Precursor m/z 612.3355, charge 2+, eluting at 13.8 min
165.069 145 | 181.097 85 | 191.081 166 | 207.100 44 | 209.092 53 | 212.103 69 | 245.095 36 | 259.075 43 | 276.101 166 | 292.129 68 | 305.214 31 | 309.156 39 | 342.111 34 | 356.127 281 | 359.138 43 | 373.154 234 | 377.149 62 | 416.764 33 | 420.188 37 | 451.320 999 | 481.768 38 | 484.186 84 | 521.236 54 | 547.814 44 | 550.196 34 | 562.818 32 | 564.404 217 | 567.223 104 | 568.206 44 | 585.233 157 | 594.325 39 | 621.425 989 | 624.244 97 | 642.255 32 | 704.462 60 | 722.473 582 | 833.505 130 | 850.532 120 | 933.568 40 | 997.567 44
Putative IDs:
#1 EPM(+15.99)QTGIK(+304.21) (fairly confident, 95%)
#2 EPM(+15.99)QTGLK(+304.21) (doubtful, 5%)
The I/L forms fit the peaks equally well.
Mods: oxidation on M3 and a TMTpro tag on K8 | Formula: C46[13C]7H91N11[15N]2O17S | Calculated monoisotopic mass: 1222.6552 Da | Mass error: +1.0 ppm | Matched intensity: 79% | Bonds covered: 7 of 7 | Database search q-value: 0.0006 | Precursor neutral mass: 1222.656 Da | Order taken from the database: none
Fragment matches for the first candidate: 209.09 (b2-H2O) | 245.10 (internal-PM(+15.99)) | 276.10 (internal-M(+15.99)Q) | 305.21 (whole tag) | 356.13 (b3-H2O) | 359.14 (internal-M(+15.99)QT-H2O) | 373.15 (internal-PM(+15.99)Q) | 377.15 (internal-M(+15.99)QT) | 416.76 (y5-H2O^2) | 451.32 (y1) | 484.19 (b4-H2O) | 547.81 (y7^2) | 564.40 (y2) | 585.23 (b5-H2O) | 621.43 (y3) | 642.26 (b6-H2O) | 704.46 (y4-H2O) | 722.47 (y4) | 833.51 (y5-NH3) | 850.53 (y5) | 933.57 (y6-CH4SO) | 997.57 (y6)

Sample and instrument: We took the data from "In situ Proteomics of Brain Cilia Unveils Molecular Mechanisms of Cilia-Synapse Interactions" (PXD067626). Taxon: Mus musculus. Peptides were produced with trypsin as the protease. Note that fragmentation was by HCD.